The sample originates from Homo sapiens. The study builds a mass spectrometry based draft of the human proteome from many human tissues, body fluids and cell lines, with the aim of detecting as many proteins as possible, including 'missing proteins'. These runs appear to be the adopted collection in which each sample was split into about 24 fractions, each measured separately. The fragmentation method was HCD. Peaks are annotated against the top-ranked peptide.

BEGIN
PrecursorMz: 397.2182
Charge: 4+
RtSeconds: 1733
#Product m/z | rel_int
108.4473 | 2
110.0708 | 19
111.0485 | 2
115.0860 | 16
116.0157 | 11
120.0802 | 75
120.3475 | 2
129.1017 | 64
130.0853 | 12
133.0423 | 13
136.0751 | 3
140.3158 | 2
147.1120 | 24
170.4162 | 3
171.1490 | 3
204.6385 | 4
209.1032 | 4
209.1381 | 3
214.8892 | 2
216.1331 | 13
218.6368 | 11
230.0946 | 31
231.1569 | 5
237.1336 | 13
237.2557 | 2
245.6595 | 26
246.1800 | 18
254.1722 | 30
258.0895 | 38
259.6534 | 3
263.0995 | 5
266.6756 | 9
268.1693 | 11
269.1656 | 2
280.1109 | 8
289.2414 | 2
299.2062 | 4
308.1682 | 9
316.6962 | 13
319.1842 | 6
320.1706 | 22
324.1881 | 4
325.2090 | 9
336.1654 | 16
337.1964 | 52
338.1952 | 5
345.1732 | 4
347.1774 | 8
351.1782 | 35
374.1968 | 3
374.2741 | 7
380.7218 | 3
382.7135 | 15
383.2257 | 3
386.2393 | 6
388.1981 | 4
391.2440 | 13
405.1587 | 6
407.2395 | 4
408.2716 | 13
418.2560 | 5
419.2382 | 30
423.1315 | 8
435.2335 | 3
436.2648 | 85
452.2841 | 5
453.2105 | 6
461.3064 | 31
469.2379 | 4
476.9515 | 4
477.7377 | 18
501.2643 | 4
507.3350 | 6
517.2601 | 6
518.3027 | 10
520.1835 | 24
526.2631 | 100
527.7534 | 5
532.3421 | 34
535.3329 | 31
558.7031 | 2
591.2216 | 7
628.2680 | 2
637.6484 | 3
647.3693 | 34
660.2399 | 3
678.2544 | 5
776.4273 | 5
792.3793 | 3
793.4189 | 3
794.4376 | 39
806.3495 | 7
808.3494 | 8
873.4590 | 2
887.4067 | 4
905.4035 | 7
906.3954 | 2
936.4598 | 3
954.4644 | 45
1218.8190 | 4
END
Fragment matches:
H immonium: 110.0708
F immonium: 120.0802
y1-H2O: 129.1017
y1-NH3: 130.0853
C(cam) immonium: 133.0423
y1: 147.1120
int(AH): 209.1032
int(HV-CO): 209.1381
int(SK): 216.1331
b4++: 218.6368
int(PC(cam)-CO): 230.0946
y4++: 231.1569
int(HV): 237.1336
y2: 246.1800
int(PC(cam)): 258.0895
b5-NH3++: 259.6534
int(FD): 263.0995
y5++: 266.6756
b5++: 268.1693
int(AHV): 308.1682
b6++: 316.6962
b3-H2O: 319.1842
b3-NH3: 320.1706
y6++: 324.1881
b3: 337.1964
y9+++: 351.1782
y3: 374.2741
int(ASKV): 386.2393
b7-NH3++: 388.1981
int(PC(cam)F): 405.1587
int(AHVV): 407.2395
a4: 408.2716
b4-H2O: 418.2560
b4-NH3: 419.2382
int(C(cam)FD): 423.1315
b4: 436.2648
y4: 461.3064
y8++: 477.7377
a5: 507.3350
y9-H2O++: 517.2601
b5-NH3: 518.3027
int(PC(cam)FD): 520.1835
y9++: 526.2631
b9++: 527.7534
y5: 532.3421
b5: 535.3329
int(PC(cam)FDA): 591.2216
y6: 647.3693
int(PC(cam)FDAS): 678.2544
y7-H2O: 776.4273
y7: 794.4376
y8-H2O: 936.4598
y8: 954.4644
Peptide: KAHVVPC(cam)FDASKVK
Confidence: 99%
Other candidates: none in contention
Modified residues: carbamidomethylation on C7
Chemical formula: C71H116N20O19S
Calculated mass: 1584.8446 Da
Error: -0.6 ppm
Explained intensity: 79%
Backbone bonds with an ion: 11 of 13
From protein: Filamin-A (FLNA, P21333)
Residues: 1151-1164
Species: Homo sapiens
Precursor neutral mass: 1584.844 Da
Residues the ladder does not order: K1-H3